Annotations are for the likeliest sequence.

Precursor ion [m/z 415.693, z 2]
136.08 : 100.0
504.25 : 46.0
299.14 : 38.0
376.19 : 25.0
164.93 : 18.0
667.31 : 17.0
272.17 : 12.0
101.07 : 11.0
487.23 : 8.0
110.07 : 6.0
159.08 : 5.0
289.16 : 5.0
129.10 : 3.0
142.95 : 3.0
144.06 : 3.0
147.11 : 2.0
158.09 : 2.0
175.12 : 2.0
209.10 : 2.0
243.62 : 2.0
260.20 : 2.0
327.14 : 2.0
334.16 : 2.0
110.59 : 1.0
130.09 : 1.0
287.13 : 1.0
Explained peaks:
175.12 → y1 +R
289.16 → y3 +GG
376.19 → y4 +S
504.25 → y5 +Q
667.31 → y6 +Y
334.16 → y6²⁺
327.14 → b2 +YY
158.09 → y1-NH3
487.23 → y5-NH3
243.62 → y5-H2O²⁺
299.14 → a2
101.07 → imm(Q)
136.08 → imm(Y)
Candidates:
1. YYQSGGR [0.99]
Chemical formula: C36H51N11O12 | Monoisotopic mass: 829.3719 Da | Intensity explained: 82% | Bonds covered: 5 of 6 | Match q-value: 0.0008 | Peptide ends: one end was not made by the enzyme

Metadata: The sample was taken from Mus musculus. Sample conditions: material: brain. Digestion of the proteins employed trypsin. Instrument | Q Exactive.